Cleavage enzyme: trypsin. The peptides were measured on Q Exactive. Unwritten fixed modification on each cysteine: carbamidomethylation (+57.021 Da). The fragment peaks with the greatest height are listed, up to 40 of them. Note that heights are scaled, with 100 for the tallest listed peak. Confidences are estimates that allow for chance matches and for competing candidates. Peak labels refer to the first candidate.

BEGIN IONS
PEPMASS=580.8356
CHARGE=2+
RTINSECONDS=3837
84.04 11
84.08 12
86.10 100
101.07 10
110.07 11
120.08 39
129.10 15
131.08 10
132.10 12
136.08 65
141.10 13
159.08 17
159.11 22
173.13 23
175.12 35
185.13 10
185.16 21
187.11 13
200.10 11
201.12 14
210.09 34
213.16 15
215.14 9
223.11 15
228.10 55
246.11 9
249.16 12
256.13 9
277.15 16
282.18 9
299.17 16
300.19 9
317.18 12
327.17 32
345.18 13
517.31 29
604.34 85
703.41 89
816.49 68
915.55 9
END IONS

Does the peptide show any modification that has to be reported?
No.

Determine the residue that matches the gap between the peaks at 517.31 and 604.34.
The residue matching the gap of 87.03 is serine (S), residue mass 87.03.

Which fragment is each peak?
* 175.12 = y1
* 517.31 = y5
* 604.34 = y6
* 703.41 = y7
* 816.49 = y8
* 915.55 = y9
* 159.08 = b2
* 246.11 = b3
* 345.18 = b4
* 228.10 = b3-H2O
* 327.17 = b4-H2O
* 131.08 = a2
* 317.18 = a4
* 159.11 = internal-SV-CO
* 185.13 = internal-AI
* 185.16 = internal-VL-CO
* 187.11 = internal-SV
* 213.16 = internal-VL
* 282.18 = internal-SVL-H2O
* 300.19 = internal-SVL
* 86.10 = L/I immonium

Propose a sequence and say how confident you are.
ASSVLVSGTAIR
Confidence: 99%
Alternative assignments: none in contention

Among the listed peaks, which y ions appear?
y1, y5, y6, y7, y8 and y9.

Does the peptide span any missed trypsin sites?
Zero missed sites.